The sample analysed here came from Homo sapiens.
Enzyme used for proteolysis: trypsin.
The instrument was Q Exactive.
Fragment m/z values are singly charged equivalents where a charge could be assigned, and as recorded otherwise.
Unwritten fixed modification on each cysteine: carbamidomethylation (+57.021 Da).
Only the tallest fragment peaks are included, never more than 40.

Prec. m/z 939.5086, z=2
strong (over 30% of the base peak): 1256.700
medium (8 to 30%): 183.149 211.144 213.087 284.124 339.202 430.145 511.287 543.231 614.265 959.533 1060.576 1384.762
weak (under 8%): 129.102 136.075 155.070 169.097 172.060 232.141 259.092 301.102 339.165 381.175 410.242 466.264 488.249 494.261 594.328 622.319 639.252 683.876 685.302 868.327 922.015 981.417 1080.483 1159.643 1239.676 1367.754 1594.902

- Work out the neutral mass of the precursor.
  The neutral mass is 1877.003 Da, from (m/z − 1.00728) × 2.

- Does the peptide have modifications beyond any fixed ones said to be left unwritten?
  Nope.

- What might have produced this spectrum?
  - PDAPLQPVTPLQLFEGR 0.99

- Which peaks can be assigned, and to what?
  y11 at 1256.700; int PLQ at 339.202; y8 at 959.533; b3 at 284.124; y12 at 1384.762; b2 at 213.087; int PL-CO at 183.149; y9 at 1060.576; int PL at 211.144; b6 at 622.319; b5 at 494.261; a5 at 466.264; b4 at 381.175; y2 at 232.141; y14 at 1594.902; y10 at 1159.643; int APLQ at 410.242; y12-H2O++ at 683.876; a6 at 594.328; b12-H2O at 1239.676; int AP at 169.097

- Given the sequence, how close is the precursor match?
  Theoretical m/z = 939.5096, thus error = -1.1 ppm.

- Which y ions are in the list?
  y2, y8, y9, y10, y11, y12 and y14.

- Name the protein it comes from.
  Complement C4-A (C4A, P0C0L4), residues 1431 to 1447; number of other genes with the same peptide: 1.

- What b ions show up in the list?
  b2, b3, b4, b5 and b6.